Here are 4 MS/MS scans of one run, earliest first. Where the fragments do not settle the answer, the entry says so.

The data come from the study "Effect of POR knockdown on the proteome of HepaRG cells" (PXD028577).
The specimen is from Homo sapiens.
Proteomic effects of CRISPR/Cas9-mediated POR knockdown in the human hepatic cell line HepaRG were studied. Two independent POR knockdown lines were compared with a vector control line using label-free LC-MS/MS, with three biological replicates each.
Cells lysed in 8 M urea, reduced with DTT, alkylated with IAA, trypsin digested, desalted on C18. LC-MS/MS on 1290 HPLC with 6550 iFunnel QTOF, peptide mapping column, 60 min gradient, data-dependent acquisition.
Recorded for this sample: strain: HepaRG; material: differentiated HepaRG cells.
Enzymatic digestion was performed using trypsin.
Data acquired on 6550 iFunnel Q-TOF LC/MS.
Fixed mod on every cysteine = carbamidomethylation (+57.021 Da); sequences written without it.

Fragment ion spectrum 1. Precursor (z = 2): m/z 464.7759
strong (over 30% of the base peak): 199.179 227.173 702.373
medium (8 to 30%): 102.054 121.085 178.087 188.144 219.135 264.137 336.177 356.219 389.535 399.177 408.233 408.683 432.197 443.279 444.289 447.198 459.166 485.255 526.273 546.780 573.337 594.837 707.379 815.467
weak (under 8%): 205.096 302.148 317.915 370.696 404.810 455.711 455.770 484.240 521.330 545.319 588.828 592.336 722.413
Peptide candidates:
1. LLEEGVLR (prob. 98%)
Modified residues: none; Stretches of unproven order: G5-R8
Assigned peaks:
199.18: a2
702.37: y6
227.17: b2
408.23: y7²⁺
356.22: b3
815.47: y7
573.34: y5
444.29: y4
485.26: b4
102.05: imm E
455.77: precursor-H2O²⁺

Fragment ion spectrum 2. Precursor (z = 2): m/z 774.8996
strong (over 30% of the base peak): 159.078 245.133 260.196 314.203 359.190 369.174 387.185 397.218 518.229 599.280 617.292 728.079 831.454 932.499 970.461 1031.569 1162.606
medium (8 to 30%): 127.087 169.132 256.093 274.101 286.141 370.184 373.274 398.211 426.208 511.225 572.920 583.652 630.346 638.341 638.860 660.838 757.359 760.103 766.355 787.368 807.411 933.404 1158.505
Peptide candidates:
1. DASLMVTNDGATILK (prob. 99%)
Modified residues: none; Stretches of unproven order: D1-S3, N8-T12, L14-K15
Assigned peaks:
1031.57: y10
1162.61: y11
932.50: y9
387.19: b4
518.23: b5
369.17: b4-H2O
260.20: y2
599.28: b6-H2O
831.45: y8
617.29: b6
159.08: a2
359.19: a4
274.10: b3
373.27: y3
638.34: y12²⁺
256.09: b3-H2O
1158.51: b12-H2O

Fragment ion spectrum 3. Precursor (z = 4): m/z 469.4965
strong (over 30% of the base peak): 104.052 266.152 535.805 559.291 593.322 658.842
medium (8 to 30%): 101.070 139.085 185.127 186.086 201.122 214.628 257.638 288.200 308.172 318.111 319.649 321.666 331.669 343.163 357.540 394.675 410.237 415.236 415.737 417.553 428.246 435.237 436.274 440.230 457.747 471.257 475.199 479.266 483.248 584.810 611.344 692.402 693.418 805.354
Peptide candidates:
1. LKGEMMDLQHGSLFLR (prob. 99%)
Modified residues: none; Stretches of unproven order: L1-E4, G11-F14, L15-R16
Assigned peaks:
593.32: y10²⁺
104.05: imm M
559.29: b5
535.81: y9²⁺
658.84: y11²⁺
428.25: b4
479.27: y8²⁺
201.12: internal-SL
288.20: y2
101.07: imm Q
357.54: y9³⁺
410.24: b4-H2O
415.24: y7²⁺
394.68: b7-NH3²⁺
584.81: y10-NH3²⁺
805.35: b7
483.25: y12³⁺
214.63: b4²⁺
692.40: y6
318.11: internal-GEM

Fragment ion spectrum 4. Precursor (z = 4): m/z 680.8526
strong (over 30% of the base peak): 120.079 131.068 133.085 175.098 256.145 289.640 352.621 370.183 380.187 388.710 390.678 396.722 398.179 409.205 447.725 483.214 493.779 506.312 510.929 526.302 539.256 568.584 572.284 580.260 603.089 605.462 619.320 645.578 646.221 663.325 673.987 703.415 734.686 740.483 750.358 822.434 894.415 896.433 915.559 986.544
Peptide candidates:
1. HEPVGVCGQIIPWNFPLLMQAWK (prob. 60%)
Assigned peaks:
493.78: y8²⁺
398.18: internal-PWN
619.32: b6
822.43: y13²⁺
986.54: y8
120.08: imm F
388.71: y6²⁺
663.33: y5
539.26: b10²⁺